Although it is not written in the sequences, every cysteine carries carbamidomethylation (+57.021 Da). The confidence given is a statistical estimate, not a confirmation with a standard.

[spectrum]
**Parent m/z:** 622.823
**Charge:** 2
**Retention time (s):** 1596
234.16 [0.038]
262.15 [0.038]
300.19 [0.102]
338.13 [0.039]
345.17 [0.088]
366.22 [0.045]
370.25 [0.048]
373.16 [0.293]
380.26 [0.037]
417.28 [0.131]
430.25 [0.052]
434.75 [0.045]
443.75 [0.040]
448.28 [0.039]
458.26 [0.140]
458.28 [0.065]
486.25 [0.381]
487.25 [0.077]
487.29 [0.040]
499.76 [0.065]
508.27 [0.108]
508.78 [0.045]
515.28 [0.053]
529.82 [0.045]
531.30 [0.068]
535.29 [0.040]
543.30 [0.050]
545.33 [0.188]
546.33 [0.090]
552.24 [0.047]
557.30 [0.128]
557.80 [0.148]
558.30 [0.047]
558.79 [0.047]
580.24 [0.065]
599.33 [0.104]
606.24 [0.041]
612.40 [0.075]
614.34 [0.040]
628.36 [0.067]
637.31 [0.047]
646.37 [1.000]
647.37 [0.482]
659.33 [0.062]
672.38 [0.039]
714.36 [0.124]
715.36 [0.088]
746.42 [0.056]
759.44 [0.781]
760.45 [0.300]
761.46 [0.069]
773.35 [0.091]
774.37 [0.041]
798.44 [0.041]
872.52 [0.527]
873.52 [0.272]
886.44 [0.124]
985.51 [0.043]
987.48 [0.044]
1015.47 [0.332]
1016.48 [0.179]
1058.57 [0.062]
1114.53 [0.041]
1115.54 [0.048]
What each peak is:
y3: 417.28
y4: 545.33
y5: 646.37
y6: 759.44
y6^2: 380.26
y7: 872.52
y9: 1058.57
y9^2: 529.82
b4: 373.16
b5: 486.25
b6: 599.33
b10^2: 557.30
y5-18: 628.36
a4: 345.17
a5: 458.26
a7: 672.38
b5 13C: 487.25
y4 13C: 546.33
y5 13C: 647.37
y6 13C: 760.45
y7 13C: 873.52
Peptide call: DAGELITQREL
Match confidence: 90%
Mods: none
Explained intensity: 64%
Bond coverage: 7 of 10
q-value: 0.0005
Protein match: Prohibitin 1 (PHB1, P35232)
Position in protein: 135-145
Organism: Homo sapiens
Measured neutral mass: 1243.631 Da

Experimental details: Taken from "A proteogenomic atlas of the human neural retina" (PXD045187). Sample origin: Homo sapiens. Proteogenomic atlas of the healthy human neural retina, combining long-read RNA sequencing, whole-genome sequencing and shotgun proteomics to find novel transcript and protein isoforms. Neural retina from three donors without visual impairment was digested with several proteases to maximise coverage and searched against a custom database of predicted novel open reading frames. The digesting enzyme was chymotrypsin. Instrument for these spectra: timsTOF Pro 2. Fragment m/z values are accurate only to about 0.5.